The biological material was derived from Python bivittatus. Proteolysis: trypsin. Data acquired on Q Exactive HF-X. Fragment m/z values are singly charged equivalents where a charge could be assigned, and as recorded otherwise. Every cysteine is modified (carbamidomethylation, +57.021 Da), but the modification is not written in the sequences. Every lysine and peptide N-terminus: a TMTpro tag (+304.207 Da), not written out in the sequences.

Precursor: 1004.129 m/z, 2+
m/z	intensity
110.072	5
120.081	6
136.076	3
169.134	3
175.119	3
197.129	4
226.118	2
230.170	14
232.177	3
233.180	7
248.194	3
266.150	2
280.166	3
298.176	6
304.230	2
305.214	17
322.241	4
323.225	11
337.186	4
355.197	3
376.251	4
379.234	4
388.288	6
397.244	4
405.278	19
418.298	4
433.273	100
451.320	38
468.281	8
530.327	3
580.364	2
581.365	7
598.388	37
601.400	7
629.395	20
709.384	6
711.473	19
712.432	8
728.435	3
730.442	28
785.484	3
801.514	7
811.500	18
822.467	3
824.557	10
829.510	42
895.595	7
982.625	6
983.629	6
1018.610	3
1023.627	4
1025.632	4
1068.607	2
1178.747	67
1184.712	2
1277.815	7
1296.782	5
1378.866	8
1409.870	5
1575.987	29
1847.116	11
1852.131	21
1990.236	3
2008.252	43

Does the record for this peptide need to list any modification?
None to report.

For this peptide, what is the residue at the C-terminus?
Residue: lysine (K).

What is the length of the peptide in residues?
It contains 13 residues.

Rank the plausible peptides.
- QPVTVPVSALIFK	very strong

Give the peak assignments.
- 120.081: immonium F
- 169.134: internal-PV-CO
- 197.129: internal-PV
- 280.166: internal-PVT-H2O
- 298.176: internal-PVT
- 305.214: cleaved tag
- 355.197: internal-PVSA
- 397.244: internal-PVTV
- 405.278: a(1)
- 433.273: b(1)
- 451.320: y(1)
- 468.281: internal-PVSAL
- 530.327: b(2)
- 581.365: y(2)-NH3
- 598.388: y(2)
- 601.400: a(3)
- 629.395: b(3)
- 711.473: y(3)
- 712.432: b(4)-H2O
- 730.442: b(4)
- 801.514: a(5)
- 811.500: b(5)-H2O
- 824.557: y(4)
- 829.510: b(5)
- 895.595: y(5)
- 982.625: y(6)
- 983.629: y(6) isotope
- 1025.632: b(7)
- 1178.747: y(8)
- 1277.815: y(9)
- 1296.782: b(10)
- 1378.866: y(10)
- 1409.870: b(11)

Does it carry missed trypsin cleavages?
None.

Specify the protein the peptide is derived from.
Enoyl-[acyl-carrier-protein] reductase, mitochondrial (MECR, A0A9F2NIH0), residues 286 to 298.

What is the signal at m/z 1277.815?
The peak at m/z 1277.815 is y(9): the last 9 residues (VPVSALIFK), charge 1+.